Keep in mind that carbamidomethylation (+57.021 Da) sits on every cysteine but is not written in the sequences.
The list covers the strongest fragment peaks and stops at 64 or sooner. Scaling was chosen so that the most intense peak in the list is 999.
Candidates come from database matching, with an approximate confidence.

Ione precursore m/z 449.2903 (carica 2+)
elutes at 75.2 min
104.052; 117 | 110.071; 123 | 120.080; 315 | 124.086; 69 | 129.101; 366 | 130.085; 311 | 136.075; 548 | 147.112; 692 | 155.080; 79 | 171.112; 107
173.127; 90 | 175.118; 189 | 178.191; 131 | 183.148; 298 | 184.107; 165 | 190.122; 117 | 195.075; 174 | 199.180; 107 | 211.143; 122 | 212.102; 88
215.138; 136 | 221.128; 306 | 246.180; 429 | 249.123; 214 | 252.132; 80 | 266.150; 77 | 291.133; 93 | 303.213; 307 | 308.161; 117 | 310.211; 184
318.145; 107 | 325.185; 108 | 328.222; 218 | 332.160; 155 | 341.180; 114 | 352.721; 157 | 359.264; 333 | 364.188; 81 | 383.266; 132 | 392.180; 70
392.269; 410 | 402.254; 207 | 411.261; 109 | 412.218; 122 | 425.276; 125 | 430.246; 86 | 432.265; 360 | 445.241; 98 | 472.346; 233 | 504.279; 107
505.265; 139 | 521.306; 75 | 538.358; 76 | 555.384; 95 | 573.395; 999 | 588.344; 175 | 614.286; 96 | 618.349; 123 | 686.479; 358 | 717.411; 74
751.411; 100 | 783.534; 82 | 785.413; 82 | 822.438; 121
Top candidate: NPLTLIVK
Assignment confidence: 0.99
Modifications: none
Chemical formula: C42H76N10O11
Precursor mass error: -3.8 ppm
Explained intensity: 48%
Bonds covered: 7 of 7
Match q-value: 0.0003
Protein match: Integrin alpha-V (ITGAV, P06756)
Termini: one end was not made by the enzyme
Order taken from the database: none
What each peak is: 129.101: y_1-18 | 130.085: y_1-17 | 147.112: y_1 | 184.107: a_2 | 195.075: b_2-17 | 212.102: b_2 | 246.180: y_2 | 308.161: b_3-17 | 310.211: int. LTL-18 | 325.185: b_3 | 328.222: int. LTL | 359.264: y_3 | 383.266: y_7-18(2+) | 392.269: y_7(2+) | 425.276: int. PLTL | 472.346: y_4 | 521.306: b_5-18 | 538.358: int. PLTLI | 555.384: y_5-18 | 573.395: y_5 | 686.479: y_6 | 783.534: y_7

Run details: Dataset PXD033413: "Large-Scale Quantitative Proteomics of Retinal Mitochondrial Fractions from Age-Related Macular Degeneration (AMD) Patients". Source species: Homo sapiens. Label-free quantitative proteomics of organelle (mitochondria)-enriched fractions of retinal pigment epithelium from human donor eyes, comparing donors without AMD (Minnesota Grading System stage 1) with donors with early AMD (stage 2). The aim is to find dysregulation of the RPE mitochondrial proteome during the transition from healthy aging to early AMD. Recorded for this sample: material: retinal pigment epithelium, organelle-enriched fraction; clinical group: no AMD (Minnesota Grading System stage 1). The protease used was trypsin. Instrument for these spectra: Orbitrap Fusion Lumos.